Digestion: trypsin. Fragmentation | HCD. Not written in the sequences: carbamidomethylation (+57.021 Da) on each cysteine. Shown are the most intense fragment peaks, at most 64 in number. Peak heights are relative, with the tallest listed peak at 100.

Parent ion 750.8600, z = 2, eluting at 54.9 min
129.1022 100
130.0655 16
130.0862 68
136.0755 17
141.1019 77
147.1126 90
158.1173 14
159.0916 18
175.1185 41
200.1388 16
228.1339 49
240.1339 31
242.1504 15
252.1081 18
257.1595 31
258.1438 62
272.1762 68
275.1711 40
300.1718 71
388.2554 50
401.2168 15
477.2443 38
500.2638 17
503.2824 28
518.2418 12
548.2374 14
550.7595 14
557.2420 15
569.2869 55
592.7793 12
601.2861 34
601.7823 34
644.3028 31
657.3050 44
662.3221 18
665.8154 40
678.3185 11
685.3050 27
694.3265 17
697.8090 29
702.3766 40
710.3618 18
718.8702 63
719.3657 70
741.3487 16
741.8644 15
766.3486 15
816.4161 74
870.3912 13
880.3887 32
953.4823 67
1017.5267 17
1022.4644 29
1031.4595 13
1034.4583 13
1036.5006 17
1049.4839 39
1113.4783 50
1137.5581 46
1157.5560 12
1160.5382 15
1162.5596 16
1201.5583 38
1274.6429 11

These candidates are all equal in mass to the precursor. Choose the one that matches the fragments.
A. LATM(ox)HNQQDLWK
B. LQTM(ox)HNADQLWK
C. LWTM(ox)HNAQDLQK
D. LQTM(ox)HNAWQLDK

The peptide is LWTM(ox)HNAQDLQK (C).

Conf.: 99%
Matched peaks:
m/z 129.1022: y1-H2O
m/z 130.0862: y1-NH3
m/z 147.1126: y1
m/z 159.0916: imm(W)
m/z 242.1504: LQ internal
m/z 252.1081: HN internal
m/z 257.1595: y2-H2O
m/z 258.1438: y2-NH3
m/z 272.1762: a2
m/z 275.1711: y2
m/z 300.1718: b2
m/z 388.2554: y3
m/z 401.2168: b3
m/z 477.2443: y8²⁺
m/z 503.2824: y4
m/z 548.2374: b9-H2O²⁺
m/z 550.7595: y9²⁺
m/z 557.2420: b9²⁺
m/z 569.2869: y10-CH4SO²⁺
m/z 592.7793: y10-NH3²⁺
m/z 601.2861: y10²⁺
m/z 601.7823: y10²⁺ 13C
m/z 662.3221: y11-CH4SO²⁺
m/z 685.3050: b5
m/z 694.3265: y11²⁺
m/z 702.3766: y6
m/z 718.8702: precursor-CH4SO²⁺
m/z 719.3657: precursor-CH4SO²⁺ 13C
m/z 741.8644: precursor-H2O²⁺
m/z 816.4161: y7
m/z 870.3912: b7
m/z 953.4823: y8
m/z 1049.4839: b9-CH4SO
m/z 1113.4783: b9
m/z 1137.5581: y10-CH4SO
m/z 1162.5596: b10-CH4SO
m/z 1201.5583: y10